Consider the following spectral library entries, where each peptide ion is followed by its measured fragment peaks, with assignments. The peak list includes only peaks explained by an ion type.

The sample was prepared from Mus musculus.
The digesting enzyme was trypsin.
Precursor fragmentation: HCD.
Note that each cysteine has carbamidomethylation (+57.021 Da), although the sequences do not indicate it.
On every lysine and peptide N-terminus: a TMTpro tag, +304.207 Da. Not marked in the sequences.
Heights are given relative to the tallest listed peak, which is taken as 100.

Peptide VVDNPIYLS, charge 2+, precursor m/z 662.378
136.076(13) [imm. Y]
183.149(8) [internal-PI-CO]
201.123(1) [y2-H2O]
211.144(1) [internal-PI]
219.134(2) [y2]
230.077(3) [internal-DN]
249.160(8) [internal-IY-CO]
277.155(4) [internal-IY]
329.146(2) [internal-VDN]
364.187(2) [y3-H2O]
374.207(1) [internal-PIY]
376.288(1) [a1]
404.283(6) [b1]
503.352(6) [b2]
618.378(11) [b3]
704.427(2) [a4]
714.411(1) [b4-H2O]
732.420(100) [b4]
829.474(4) [b5]
914.563(3) [a6]
925.533(1) [b6-NH3]
942.558(15) [b6]
1105.621(3) [b7]
Match confidence: very strong, 99%

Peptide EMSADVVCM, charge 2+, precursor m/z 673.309
150.058(4) [y1]
187.071(2) [internal-AD]
232.111(2) [internal-VC-CO]
260.106(9) [internal-VC]
274.103(2) [internal-SAD]
292.078(16) [y2-H2O]
305.214(1) [intact tag]
310.089(38) [y2]
409.158(2) [y3]
434.257(8) [b1]
565.297(9) [b2]
634.320(3) [b3-H2O]
652.329(7) [b3]
705.358(1) [b4-H2O]
723.365(7) [b4]
820.384(2) [b5-H2O]
838.393(100) [b5]
909.467(4) [a6]
919.449(1) [b6-H2O]
937.461(65) [b6]
1008.535(3) [a7]
1036.529(35) [b7]
Match confidence: very strong, 99%